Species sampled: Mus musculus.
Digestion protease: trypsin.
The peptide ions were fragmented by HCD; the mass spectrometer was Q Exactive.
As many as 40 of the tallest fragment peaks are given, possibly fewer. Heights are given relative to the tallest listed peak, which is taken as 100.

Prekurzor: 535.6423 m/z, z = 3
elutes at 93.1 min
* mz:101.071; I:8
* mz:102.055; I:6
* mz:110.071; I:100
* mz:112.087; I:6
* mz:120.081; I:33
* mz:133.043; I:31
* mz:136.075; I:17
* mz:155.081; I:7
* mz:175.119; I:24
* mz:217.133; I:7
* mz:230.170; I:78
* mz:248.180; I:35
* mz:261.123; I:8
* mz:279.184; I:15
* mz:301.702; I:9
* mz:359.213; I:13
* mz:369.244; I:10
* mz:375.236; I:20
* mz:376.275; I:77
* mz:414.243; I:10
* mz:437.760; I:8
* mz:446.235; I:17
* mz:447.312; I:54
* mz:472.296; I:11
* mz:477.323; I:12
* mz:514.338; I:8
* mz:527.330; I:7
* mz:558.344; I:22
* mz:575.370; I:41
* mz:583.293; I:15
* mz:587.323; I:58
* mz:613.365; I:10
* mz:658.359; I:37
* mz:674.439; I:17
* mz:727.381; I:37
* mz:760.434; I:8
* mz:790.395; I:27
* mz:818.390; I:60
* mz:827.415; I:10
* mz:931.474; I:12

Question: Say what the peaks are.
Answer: 376.275 y1, 447.312 y2, 575.370 y3, 674.439 y4, 359.213 b1, 472.296 b2, 587.323 b3, 658.359 b4, 818.390 b5, 931.474 b6, 558.344 y3-NH3, 790.395 a5, 101.071 imm(Q), 102.055 imm(E), 133.043 imm(C(cam)), 230.170 intact tag

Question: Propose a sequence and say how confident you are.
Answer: (tmt)-EIDAC(cam)IVQAK(tmt)
Estimated probability: 99%

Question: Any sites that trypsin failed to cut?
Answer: None present.

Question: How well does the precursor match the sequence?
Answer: m/z calculated: 535.6409. Resulting error: +2.6 ppm.

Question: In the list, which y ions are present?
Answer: y1, y2, y3 and y4.